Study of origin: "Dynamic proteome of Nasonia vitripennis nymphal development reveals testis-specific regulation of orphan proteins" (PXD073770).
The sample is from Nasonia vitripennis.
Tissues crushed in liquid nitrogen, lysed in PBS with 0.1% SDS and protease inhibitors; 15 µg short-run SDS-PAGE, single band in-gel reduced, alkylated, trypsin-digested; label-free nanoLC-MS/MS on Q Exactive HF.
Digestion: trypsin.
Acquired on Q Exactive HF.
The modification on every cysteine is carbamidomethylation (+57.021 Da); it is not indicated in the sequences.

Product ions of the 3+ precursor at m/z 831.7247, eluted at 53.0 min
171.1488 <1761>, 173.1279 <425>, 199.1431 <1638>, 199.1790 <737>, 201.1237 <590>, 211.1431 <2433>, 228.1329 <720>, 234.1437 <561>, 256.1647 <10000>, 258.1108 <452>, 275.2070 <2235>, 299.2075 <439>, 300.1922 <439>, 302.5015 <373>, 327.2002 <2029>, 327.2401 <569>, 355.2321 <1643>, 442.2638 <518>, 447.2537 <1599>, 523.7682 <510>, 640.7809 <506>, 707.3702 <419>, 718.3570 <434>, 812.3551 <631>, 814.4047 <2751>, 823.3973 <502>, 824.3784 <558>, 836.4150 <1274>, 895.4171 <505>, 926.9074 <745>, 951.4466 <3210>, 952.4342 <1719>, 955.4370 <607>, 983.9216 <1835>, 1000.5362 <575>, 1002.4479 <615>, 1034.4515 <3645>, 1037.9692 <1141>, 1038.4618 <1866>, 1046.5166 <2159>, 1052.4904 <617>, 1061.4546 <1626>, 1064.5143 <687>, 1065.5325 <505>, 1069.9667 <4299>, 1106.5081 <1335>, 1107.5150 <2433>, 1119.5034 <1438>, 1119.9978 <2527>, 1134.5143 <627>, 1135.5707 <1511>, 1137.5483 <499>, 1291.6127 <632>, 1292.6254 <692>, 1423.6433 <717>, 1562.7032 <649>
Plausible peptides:
1) GVVVATNNDEACQAIDEM(+15.99)LGDKK: confident, 99%
Elemental formula: C101H169N29O40S2; Calculated mass: 2492.1523 Da; Precursor mass error: -0.0 ppm; Intensity explained: 67%; Bonds covered: 14 of 22; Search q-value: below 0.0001; Order not shown by the fragments: G1-V3, N8-D9, E10-A11, C12-Q13, M18-L19, G20-D21
Peak labels: {"b3": 256.1647, "y19^2+": 1069.9667, "y18^2+": 1034.4515, "y8": 951.4466, "y20^2+ isotope": 1119.9978, "y2": 275.2070, "y9-H2O": 1046.5166, "y19-CH4SO^2+ isotope": 1038.4618, "y17^2+": 983.9216, "internal-VV-CO": 171.1488, "b4": 355.2321, "internal-VV": 199.1431, "y19-NH3^2+": 1061.4546, "y4": 447.2537, "y10": 1135.5707, "y20^2+": 1119.5034, "y7": 836.4150, "y19-CH4SO^2+": 1037.9692, "y16^2+": 926.9074, "y12": 1423.6433, "y9": 1064.5143, "y14^2+": 812.3551, "b11-H2O": 1052.4904, "y18-CH4SO^2+": 1002.4479, "a4": 327.2401, "y9-H2O^2+": 523.7682, "y6": 707.3702}
Likely co-fragmented peptide: TVVAAIYEPPQESTR [z=2] - b2 201.1237, b3 300.1922, b5 442.2638, y7 814.4047, y9 1106.5081